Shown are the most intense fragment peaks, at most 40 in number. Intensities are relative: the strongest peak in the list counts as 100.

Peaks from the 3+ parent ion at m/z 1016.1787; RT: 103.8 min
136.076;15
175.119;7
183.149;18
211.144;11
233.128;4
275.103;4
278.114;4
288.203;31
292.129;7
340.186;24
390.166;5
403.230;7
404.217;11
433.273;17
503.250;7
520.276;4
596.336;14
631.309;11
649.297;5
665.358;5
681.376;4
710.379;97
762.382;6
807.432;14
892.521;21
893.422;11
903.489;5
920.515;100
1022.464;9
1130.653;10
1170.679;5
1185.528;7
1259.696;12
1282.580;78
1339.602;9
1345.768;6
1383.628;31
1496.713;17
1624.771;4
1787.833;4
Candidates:
  [+304.2071]-QYNPLPIEYQLTPYEMLMDDIR, firm
Molecular formula: C132[13C]7H213N29[15N]2O41S2
Theoretical neutral mass: 3045.5152 Da
Error: -0.3 ppm
Explained intensity: 92%
Bonds covered: 19 of 21
Measured neutral mass: 3045.514 Da
Residues the ladder does not order: P6-I7, M18-D19
Ion assignments: {"immonium Y": 136.076, "y1": 175.119, "PL-28 internal": 183.149, "PL internal": 211.144, "YN internal": 278.114, "y2": 288.203, "YQ internal": 292.129, "PIE internal": 340.186, "PYE internal": 390.166, "y3": 403.230, "b1": 433.273, "PIEY internal": 503.250, "b2": 596.336, "PIEYQ internal": 631.309, "y5": 649.297, "b3": 710.379, "y6": 762.382, "b4": 807.432, "a5": 892.521, "y7": 893.422, "b5-17": 903.489, "b5": 920.515, "y8": 1022.464, "b7": 1130.653, "y9": 1185.528, "b8": 1259.696, "y10": 1282.580, "y11": 1383.628, "y12": 1496.713, "y13": 1624.771, "y14": 1787.833}

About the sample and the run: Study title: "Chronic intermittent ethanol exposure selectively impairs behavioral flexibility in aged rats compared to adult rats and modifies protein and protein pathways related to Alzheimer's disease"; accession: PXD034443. Sample origin: Rattus norvegicus. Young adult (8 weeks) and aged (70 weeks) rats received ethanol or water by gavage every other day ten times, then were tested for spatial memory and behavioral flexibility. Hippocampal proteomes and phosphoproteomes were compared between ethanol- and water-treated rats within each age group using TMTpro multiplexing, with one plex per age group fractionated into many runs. Recorded for this sample: material: hippocampus; time: aged (70 weeks old at start); tmt mix: ethanol gavage and water gavage rats; fraction: 24. The proteins had been digested by trypsin. Mass spectrometer: Q Exactive HF.